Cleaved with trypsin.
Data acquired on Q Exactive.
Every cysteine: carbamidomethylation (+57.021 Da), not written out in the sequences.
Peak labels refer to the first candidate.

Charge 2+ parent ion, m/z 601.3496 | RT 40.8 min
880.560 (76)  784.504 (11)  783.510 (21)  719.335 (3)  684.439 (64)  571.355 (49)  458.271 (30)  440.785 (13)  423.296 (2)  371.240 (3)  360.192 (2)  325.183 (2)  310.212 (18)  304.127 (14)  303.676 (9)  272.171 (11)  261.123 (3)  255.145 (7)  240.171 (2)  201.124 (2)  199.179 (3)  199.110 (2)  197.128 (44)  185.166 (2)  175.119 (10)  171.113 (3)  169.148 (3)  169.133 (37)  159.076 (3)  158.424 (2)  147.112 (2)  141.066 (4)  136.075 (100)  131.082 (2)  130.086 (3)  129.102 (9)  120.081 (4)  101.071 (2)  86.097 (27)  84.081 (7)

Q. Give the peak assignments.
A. y1 (175.119), y2 (272.171), y3 (371.240), y4 (458.271), y5 (571.355), y6 (684.439), y7 (783.510), y8 (880.560), y8²⁺ (440.785), b2 (159.076), y2-NH3 (255.145), b2-H2O (141.066), b3-H2O (304.127), a2 (131.082), int(PV-CO) (169.133), int(PV) (197.128), int(IS) (201.124), int(YP) (261.123), int(PVI) (310.212), int(YPV) (360.192), int(PVII) (423.296), immonium L/I (86.097), immonium Y (136.075)

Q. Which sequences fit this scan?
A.
1. GTYPVIISVPR (very strong, 99%)

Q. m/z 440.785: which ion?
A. The ion observed at m/z 440.785 is y8²⁺. It represents the last 8 residues (PVIISVPR), charge 2+.